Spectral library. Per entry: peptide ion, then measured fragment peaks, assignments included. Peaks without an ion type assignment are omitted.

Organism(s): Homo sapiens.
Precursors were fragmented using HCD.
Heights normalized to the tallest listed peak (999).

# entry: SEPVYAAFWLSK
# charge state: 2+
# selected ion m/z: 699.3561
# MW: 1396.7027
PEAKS
120.081 40 (imm(F))
129.102 73 (y(1)-18)
130.086 33 (y(1)-17)
136.075 69 (imm(Y))
147.112 57 (y(1))
159.091 70 (imm(W))
169.133 999 (int PV-28)
189.086 246 (a(2))
197.128 475 (int PV)
199.070 13 (b(2)-18)
207.112 34 (int YA-28)
216.133 48 (y(2)-18)
217.081 185 (b(2))
234.144 149 (y(2))
235.107 28 (int YA)
272.174 12 (int WL-28)
290.148 21 (int AAF)
296.122 27 (b(3)-18)
300.169 11 (int WL)
306.145 28 (int YAA)
314.133 53 (b(3))
334.152 52 (int FW)
347.227 132 (y(3))
360.191 162 (int PVY)
395.192 30 (b(4)-18)
405.188 58 (int AFW)
413.199 24 (b(4))
431.228 61 (int PVYA)
447.239 11 (int FWL)
453.210 24 (int YAAF)
476.229 45 (int AAFW)
502.264 39 (int PVYAA)
518.276 31 (int AFWL)
533.306 154 (y(4))
591.320 30 (y(10)^2)
649.333 45 (int PVYAAF)
680.375 135 (y(5))
751.410 189 (y(6))
822.449 230 (y(7))
967.503 12 (y(8)-18)
985.510 821 (y(8))
1084.576 129 (y(9))
1181.638 46 (y(10))
//
Conf.: high, 99%

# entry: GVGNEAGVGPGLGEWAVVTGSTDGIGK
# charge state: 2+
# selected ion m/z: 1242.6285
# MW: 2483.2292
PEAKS
129.103 265 (a(2))
204.135 376 (y(2))
301.115 124 (int GNE)
372.151 133 (int GNEA)
374.240 443 (y(4))
457.206 79 (b(5))
511.219 192 (b(6)-17)
528.242 176 (b(6))
568.233 308 (b(7)-17)
585.264 80 (b(7))
590.314 184 (y(6))
666.321 291 (b(8)-18)
667.306 282 (b(8)-17)
677.345 160 (y(7))
684.336 339 (b(8))
723.342 146 (b(9)-18)
724.332 148 (b(9)-17)
734.370 505 (y(8))
741.354 121 (b(9))
835.416 990 (y(9))
872.446 151 (y(18)^2)
934.486 889 (y(10))
1033.554 417 (y(11))
1104.595 524 (y(12))
1290.672 377 (y(13))
1476.732 667 (y(15))
1743.899 502 (y(18))
1782.893 75 (y(19)-18)
1800.925 999 (y(19))
1957.030 229 (y(21))
//
Conf.: high, 99%

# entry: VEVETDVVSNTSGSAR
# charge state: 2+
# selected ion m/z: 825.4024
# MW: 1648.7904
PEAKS
175.118 51 (y(1))
201.123 347 (a(2))
229.118 961 (b(2))
312.156 23 (int VET-18)
316.152 27 (int TDV)
328.113 27 (int ETD-18)
328.187 251 (b(3))
330.165 61 (int VET)
333.187 19 (y(3))
340.148 19 (int EVE-18)
346.124 29 (int ETD)
358.161 108 (int EVE)
390.208 68 (y(4))
415.218 24 (int TDVV)
429.233 32 (a(4))
445.191 142 (int VETD)
457.230 136 (b(4))
459.205 27 (int EVET)
477.240 125 (y(5))
540.264 30 (b(5)-18)
558.277 28 (b(5))
578.289 114 (y(6))
655.291 81 (b(6)-18)
673.305 302 (b(6))
692.333 211 (y(7))
702.340 47 (y(14)-18^2)
702.839 54 (y(14)-17^2)
744.375 18 (a(7))
754.358 54 (b(7)-18)
761.349 60 (y(8)-18)
762.338 71 (y(8)-17)
772.371 162 (b(7))
779.362 999 (y(8))
853.436 23 (b(8)-18)
861.403 58 (y(9)-17)
878.431 935 (y(9))
977.500 311 (y(10))
1075.503 19 (y(11)-17)
1092.528 373 (y(11))
1175.562 25 (y(12)-18)
1176.559 34 (y(12)-17)
1193.575 498 (y(12))
1304.597 59 (y(13)-18)
1322.626 253 (y(13))
1421.700 126 (y(14))
//
Conf.: high, 99%

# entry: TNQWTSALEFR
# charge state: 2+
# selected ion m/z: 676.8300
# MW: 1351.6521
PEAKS
120.081 89 (imm(F))
159.091 68 (imm(W))
171.076 43 (int TS-18)
175.119 220 (y(1))
189.087 55 (int TS)
216.098 307 (b(2))
243.108 68 (int NQ)
322.187 260 (y(2))
327.128 72 (b(3)-17)
344.156 252 (b(3))
530.232 74 (b(4))
560.283 296 (y(9)-18^2)
564.313 236 (y(4))
635.349 99 (y(5))
668.327 81 (p-17^2)
722.380 680 (y(6))
823.431 999 (y(7))
1009.512 796 (y(8))
1120.544 109 (y(9)-17)
1137.559 114 (y(9))
//
Conf.: high, 99%

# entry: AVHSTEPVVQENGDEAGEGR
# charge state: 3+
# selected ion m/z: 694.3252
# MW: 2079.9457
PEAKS
101.072 161 (imm(Q))
102.056 93 (imm(E))
175.120 82 (y(1))
203.103 83 (int TE-28)
228.134 270 (int VQ)
231.097 148 (int TE)
232.142 340 (y(2))
258.108 105 (int QE)
308.173 202 (b(3))
361.678 672 (b(7)^2)
395.205 88 (b(4))
411.212 310 (b(8)^2)
418.204 370 (y(4))
460.745 178 (b(9)^2)
478.238 72 (b(5)-18)
489.244 473 (y(5))
572.236 240 (y(11)-18^2)
580.291 62 (b(11)-18^2)
600.279 68 (y(6)-18)
607.287 264 (b(6)-18)
618.284 339 (y(6))
625.297 751 (b(6))
688.638 158 (p-17^3)
722.349 197 (b(7))
733.313 191 (y(7))
790.335 553 (y(8))
803.395 86 (b(8)-18)
821.415 999 (b(8))
887.345 82 (y(9)-17)
904.379 616 (y(9))
920.483 337 (b(9))
1015.396 89 (y(10)-18)
1033.426 493 (y(10))
1048.537 164 (b(10))
1144.452 224 (y(11)-17)
1161.463 228 (y(11))
//
Conf.: high, 99%

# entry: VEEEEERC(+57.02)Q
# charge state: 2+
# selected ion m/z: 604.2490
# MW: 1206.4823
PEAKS
102.056 220 (imm(E))
147.077 90 (y(1))
201.124 849 (a(2))
229.118 758 (b(2))
241.082 103 (int EE-18)
259.093 106 (int EE)
307.108 75 (y(2))
358.160 116 (b(3))
463.208 236 (y(3))
592.255 379 (y(4))
721.297 325 (y(5))
850.331 469 (y(6))
961.363 107 (y(7)-18)
962.348 105 (y(7)-17)
979.375 999 (y(7))
1108.420 79 (y(8))
//
Conf.: high, 99%